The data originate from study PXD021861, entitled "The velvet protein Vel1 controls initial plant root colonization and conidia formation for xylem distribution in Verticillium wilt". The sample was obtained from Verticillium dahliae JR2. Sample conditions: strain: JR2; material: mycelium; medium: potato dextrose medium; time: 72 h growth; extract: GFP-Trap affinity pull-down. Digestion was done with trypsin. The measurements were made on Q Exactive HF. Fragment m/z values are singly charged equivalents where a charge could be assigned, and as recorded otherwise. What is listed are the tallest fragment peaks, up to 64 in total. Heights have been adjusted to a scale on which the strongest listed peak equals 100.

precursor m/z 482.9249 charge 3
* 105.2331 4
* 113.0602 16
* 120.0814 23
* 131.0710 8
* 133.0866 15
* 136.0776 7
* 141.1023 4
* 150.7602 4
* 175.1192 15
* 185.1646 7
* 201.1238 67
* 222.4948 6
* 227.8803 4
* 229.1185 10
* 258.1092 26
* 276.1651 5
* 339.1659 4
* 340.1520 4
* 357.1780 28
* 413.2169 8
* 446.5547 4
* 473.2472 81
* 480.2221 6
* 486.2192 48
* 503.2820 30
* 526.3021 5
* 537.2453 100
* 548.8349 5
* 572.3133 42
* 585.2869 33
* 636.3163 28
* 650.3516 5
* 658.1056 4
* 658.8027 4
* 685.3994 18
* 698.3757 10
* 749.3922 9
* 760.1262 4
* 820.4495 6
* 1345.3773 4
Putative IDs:
1) DIQEVILVGGM(+15.99)TR - 99%
Elemental formula: C61H107N17O21S | Error: -1.3 ppm | Intensity explained: 75% | Protein's organism: Verticillium dahliae | Observed mass: 1445.753 Da
Annotation: 175.1192 -> y1 | 201.1238 -> a2 | 229.1185 -> b2 | 258.1092 -> internal QE | 276.1651 -> y2 | 339.1659 -> b3-H2O | 340.1520 -> b3-NH3 | 357.1780 -> b3 | 473.2472 -> y5-CH4SO | 480.2221 -> y4 | 486.2192 -> b4 | 537.2453 -> y5 | 572.3133 -> y6-CH4SO | 585.2869 -> b5 | 636.3163 -> y6 | 685.3994 -> y7-CH4SO | 698.3757 -> b6 | 749.3922 -> y7